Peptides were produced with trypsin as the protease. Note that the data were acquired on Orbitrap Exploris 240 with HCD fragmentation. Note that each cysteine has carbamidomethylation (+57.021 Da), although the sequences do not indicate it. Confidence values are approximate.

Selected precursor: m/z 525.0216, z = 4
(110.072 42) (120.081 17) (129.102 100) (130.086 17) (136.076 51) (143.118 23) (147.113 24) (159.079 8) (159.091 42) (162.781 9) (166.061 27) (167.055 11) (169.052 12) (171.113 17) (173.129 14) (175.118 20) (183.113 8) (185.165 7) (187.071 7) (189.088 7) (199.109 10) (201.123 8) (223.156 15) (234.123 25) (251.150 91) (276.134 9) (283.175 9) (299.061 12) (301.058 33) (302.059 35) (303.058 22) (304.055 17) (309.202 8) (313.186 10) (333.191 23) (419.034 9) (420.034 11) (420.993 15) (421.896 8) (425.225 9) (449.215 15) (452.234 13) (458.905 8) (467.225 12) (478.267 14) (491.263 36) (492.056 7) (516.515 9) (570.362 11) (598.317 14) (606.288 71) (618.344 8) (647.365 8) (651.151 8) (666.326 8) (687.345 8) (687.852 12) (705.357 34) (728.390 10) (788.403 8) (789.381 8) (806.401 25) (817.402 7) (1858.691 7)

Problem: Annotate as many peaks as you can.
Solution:
110.07 imm H
129.10 y1-H2O
130.09 y1-NH3
147.11 y1
159.09 imm W
171.11 TP-CO internal
173.13 TV-CO internal
183.11 TV-H2O internal
187.07 GE internal
199.11 TP internal
201.12 TV internal
223.16 a2
251.15 b2
313.19 PSK internal
333.19 y2
449.22 b4-H2O
452.23 y8²⁺
467.23 b4
491.26 y4
606.29 y5
687.35 y6-H2O
687.85 b13-H2O²⁺
705.36 y6
789.38 y7-NH3
806.40 y7

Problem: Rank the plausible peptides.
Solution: {"LHSEPSKKGETPTVDGTWK": "99%"}

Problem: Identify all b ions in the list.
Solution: b2 and b4.